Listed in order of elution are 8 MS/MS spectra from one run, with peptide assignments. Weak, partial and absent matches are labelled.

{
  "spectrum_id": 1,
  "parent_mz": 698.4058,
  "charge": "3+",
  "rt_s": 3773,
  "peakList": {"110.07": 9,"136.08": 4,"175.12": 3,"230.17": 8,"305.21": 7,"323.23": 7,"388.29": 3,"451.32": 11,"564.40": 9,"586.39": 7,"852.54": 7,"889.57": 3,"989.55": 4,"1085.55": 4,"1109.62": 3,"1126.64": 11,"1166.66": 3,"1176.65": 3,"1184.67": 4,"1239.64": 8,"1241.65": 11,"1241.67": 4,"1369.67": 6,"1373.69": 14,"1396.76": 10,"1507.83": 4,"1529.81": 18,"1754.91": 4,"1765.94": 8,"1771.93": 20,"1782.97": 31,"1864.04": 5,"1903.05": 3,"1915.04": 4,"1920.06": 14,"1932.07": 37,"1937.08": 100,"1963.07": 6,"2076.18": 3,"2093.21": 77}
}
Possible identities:
1. [TMTpro]-K[TMTpro]DDQSPLDIK[TMTpro] plus a sodium ion in place of a proton (+21.982 Da), site not determined, 40%
Precursor neutral mass: 2092.196 Da
Peaks accounted for: [(451.32, "y1"), (564.40, "y2"), (889.57, "y5"), (1241.67, "y8"), (852.54, "b2"), (989.55, "b3"), (1529.81, "b8"), (1396.76, "b7-18"), (2093.21, "precursor"), (305.21, "cleaved tag")]

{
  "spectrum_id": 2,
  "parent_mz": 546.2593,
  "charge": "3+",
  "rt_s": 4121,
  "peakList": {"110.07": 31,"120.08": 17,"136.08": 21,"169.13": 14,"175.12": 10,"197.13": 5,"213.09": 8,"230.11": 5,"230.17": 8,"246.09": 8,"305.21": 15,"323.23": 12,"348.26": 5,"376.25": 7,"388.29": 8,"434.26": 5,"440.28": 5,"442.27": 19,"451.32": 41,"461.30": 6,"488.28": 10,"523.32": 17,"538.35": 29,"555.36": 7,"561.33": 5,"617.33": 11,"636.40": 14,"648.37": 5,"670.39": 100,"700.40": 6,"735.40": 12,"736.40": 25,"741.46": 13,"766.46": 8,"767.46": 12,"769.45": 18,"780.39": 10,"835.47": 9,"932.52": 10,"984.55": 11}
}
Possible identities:
1. MNVSPDVNYEELAR, 90%
Chemical formula: C69H109N19O25S
Calculated mass: 1635.7563 Da
Precursor error: -0.1 ppm
Cleavages seen: 5 of 13
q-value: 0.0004
Precursor neutral mass: 1635.756 Da
Peaks accounted for: [(175.12, "y1"), (488.28, "y4"), (617.33, "y5"), (780.39, "y6"), (246.09, "b2"), (136.08, "imm(Y)")]

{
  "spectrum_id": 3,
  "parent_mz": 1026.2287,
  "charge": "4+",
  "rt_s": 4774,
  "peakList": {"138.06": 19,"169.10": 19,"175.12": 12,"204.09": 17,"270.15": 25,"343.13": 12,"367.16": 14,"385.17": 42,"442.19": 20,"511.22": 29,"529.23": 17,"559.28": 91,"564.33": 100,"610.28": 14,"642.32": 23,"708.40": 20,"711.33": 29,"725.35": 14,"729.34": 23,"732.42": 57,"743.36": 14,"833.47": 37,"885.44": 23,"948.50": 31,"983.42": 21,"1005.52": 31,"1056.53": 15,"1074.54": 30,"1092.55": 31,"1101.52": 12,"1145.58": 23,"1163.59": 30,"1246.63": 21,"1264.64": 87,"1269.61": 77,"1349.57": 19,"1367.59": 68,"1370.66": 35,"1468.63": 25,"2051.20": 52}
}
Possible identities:
1. [TMTpro]-SATPATDGSATPATDGSVTPATDGSITPATDGSVT[Phospho]PATDR, 85%
Chemical formula: C159[13C]7H271N44[15N]2O72P
Calculated mass: 4100.8872 Da
Precursor error: -0.4 ppm
Cleavages seen: 13 of 39
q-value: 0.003
Precursor neutral mass: 4100.886 Da
Peaks accounted for: [(175.12, "y1"), (559.28, "y5"), (983.42, "y9"), (1367.59, "y13"), (1468.63, "y14"), (564.33, "b3"), (732.42, "b5"), (833.47, "b6"), (948.50, "b7"), (1005.52, "b8"), (1092.55, "b9"), (1163.59, "b10"), (1264.64, "b11"), (642.32, "y6-98"), (885.44, "y9-98"), (1101.52, "y11-98"), (1269.61, "y13-98"), (1349.57, "y13-18"), (1370.66, "y14-98"), (1074.54, "b9-18"), (1145.58, "b10-18"), (1246.63, "b11-18"), (169.10, "internal PA"), (270.15, "internal ATP"), (385.17, "internal PATD"), (442.19, "internal PATDG"), (529.23, "internal PATDGS")]

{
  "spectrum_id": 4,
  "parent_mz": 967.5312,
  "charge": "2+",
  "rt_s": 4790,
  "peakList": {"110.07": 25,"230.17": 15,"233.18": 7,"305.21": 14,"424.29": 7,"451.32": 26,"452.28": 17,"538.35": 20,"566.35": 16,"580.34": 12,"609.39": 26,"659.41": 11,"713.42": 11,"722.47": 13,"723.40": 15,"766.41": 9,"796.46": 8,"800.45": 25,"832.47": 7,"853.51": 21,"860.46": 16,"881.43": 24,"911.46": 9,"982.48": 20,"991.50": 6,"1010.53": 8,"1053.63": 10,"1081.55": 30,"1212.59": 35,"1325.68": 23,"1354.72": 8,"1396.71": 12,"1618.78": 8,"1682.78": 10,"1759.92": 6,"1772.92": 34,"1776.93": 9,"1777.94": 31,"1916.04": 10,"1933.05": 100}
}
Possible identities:
1. [TMTpro]-FQGEDTVMIASK[TMTpro], 99%
Chemical formula: C73[13C]14H142N16[15N]4O26S
Calculated mass: 1933.0476 Da
Precursor error: +0.1 ppm
Cleavages seen: 10 of 11
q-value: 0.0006
Precursor neutral mass: 1933.048 Da
Peaks accounted for: [(451.32, "y1"), (538.35, "y2"), (609.39, "y3"), (722.47, "y4"), (853.51, "y5"), (1053.63, "y7"), (1354.72, "y10"), (452.28, "b1"), (580.34, "b2"), (766.41, "b4"), (881.43, "b5"), (982.48, "b6"), (1081.55, "b7"), (1212.59, "b8"), (1325.68, "b9"), (1396.71, "b10"), (424.29, "a1"), (305.21, "cleaved tag")]

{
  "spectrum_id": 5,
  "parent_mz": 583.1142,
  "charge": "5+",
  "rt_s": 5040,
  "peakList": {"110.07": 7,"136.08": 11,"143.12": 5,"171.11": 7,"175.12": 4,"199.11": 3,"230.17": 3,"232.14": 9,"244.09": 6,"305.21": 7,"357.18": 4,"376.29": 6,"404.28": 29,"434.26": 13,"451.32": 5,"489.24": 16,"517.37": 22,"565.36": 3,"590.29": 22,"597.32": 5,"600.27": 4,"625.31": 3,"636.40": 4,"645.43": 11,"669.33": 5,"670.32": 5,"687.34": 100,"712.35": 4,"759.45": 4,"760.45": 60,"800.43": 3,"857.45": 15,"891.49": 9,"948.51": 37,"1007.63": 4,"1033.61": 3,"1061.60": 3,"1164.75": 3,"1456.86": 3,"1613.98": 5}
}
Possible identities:
1. [TMTpro]-EYDDN[Deamidated]GEGITIFRPLHLANK[TMTpro], 80%
Precursor neutral mass: 2910.535 Da
Peaks accounted for: [(451.32, "y1"), (565.36, "y2"), (636.40, "y3"), (1613.98, "y11"), (434.26, "b1"), (597.32, "b2"), (712.35, "b3"), (110.07, "imm(H)"), (136.08, "imm(Y)"), (305.21, "cleaved tag")]

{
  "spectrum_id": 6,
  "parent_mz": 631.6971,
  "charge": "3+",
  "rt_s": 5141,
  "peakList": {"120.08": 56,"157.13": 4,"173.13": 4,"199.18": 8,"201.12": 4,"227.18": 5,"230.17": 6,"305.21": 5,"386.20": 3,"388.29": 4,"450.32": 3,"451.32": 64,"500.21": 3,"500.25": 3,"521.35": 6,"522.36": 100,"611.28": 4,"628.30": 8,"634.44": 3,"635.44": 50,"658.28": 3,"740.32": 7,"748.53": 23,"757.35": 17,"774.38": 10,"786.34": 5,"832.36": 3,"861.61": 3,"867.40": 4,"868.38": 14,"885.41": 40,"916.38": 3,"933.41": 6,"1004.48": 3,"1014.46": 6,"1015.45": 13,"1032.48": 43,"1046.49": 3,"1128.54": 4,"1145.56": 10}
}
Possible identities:
1. VTGQNQEQFLLLAK[TMTpro], 99%
Chemical formula: C79[13C]7H142N20[15N]2O25
Calculated mass: 1892.0692 Da
Precursor error: +0.1 ppm
Cleavages seen: 11 of 13
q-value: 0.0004
Precursor neutral mass: 1892.069 Da
Peaks accounted for: [(451.32, "y1"), (522.36, "y2"), (635.44, "y3"), (748.53, "y4"), (861.61, "y5"), (201.12, "b2"), (386.20, "b4"), (500.25, "b5"), (628.30, "b6"), (757.35, "b7"), (885.41, "b8"), (1032.48, "b9"), (1145.56, "b10"), (611.28, "b6-17"), (740.32, "b7-17"), (867.40, "b8-18"), (868.38, "b8-17"), (1014.46, "b9-18"), (1015.45, "b9-17"), (1128.54, "b10-17"), (173.13, "a2"), (1004.48, "a9"), (199.18, "internal LL-28"), (227.18, "internal LL"), (500.21, "internal QNQE"), (120.08, "imm(F)"), (305.21, "cleaved tag")]

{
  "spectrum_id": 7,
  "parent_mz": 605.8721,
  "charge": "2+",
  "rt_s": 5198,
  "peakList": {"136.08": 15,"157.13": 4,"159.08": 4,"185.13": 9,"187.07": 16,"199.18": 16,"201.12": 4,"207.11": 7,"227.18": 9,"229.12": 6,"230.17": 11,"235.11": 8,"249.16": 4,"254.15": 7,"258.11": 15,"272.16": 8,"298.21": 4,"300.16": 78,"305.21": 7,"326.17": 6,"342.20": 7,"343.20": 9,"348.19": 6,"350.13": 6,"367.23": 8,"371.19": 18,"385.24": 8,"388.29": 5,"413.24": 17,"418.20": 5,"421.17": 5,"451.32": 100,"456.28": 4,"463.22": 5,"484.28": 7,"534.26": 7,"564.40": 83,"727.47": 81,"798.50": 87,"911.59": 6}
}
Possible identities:
1. ADLIAYLK[TMTpro], 99%
Chemical formula: C51[13C]7H96N10[15N]2O15
Calculated mass: 1209.7294 Da
Precursor error: +0.2 ppm
Cleavages seen: 6 of 7
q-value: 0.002
Precursor neutral mass: 1209.730 Da
Peaks accounted for: [(451.32, "y1"), (564.40, "y2"), (727.47, "y3"), (798.50, "y4"), (911.59, "y5"), (187.07, "b2"), (300.16, "b3"), (413.24, "b4"), (484.28, "b5"), (159.08, "a2"), (272.16, "a3"), (385.24, "a4"), (456.28, "a5"), (157.13, "internal IA-28"), (185.13, "internal IA"), (199.18, "internal LI-28"), (201.12, "internal DL-28"), (207.11, "internal AY-28"), (227.18, "internal LI"), (229.12, "internal DL"), (235.11, "internal AY"), (298.21, "internal LIA"), (342.20, "internal DLI"), (348.19, "internal IAY"), (136.08, "imm(Y)"), (305.21, "cleaved tag")]

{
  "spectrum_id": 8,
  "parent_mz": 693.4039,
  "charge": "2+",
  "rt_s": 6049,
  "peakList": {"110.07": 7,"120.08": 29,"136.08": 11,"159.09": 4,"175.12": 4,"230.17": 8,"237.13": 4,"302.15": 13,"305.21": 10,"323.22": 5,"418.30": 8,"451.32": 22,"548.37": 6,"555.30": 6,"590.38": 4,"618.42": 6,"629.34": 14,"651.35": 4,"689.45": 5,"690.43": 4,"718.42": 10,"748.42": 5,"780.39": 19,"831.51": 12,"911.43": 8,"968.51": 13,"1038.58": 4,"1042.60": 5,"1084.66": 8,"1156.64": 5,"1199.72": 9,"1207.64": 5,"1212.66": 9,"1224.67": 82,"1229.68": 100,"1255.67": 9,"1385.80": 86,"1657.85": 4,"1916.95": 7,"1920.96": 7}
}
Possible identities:
1. [TMTpro]-LGGWLPRPW, 60%
Precursor neutral mass: 1384.793 Da
Peaks accounted for: [(302.15, "y2"), (555.30, "y4"), (968.51, "y8"), (418.30, "b1"), (718.42, "b4"), (831.51, "b5"), (1084.66, "b7"), (690.43, "a4"), (1385.80, "precursor"), (159.09, "imm(W)"), (305.21, "cleaved tag")]

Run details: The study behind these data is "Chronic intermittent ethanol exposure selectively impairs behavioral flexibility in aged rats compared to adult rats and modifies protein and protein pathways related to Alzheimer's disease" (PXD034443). Origin (species): Rattus norvegicus. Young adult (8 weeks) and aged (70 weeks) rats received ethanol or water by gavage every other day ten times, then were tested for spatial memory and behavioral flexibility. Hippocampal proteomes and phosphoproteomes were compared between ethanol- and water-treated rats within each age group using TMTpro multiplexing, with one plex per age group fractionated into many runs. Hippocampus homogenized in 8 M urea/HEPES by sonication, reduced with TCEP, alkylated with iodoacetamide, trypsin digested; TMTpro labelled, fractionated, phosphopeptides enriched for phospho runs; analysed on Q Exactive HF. The sample: material: hippocampus; time: young adult (8 weeks old at start); tmt mix: ethanol gavage and water gavage rats; fraction: 3. Digestion of the proteins employed trypsin. Source instrument: Q Exactive HF.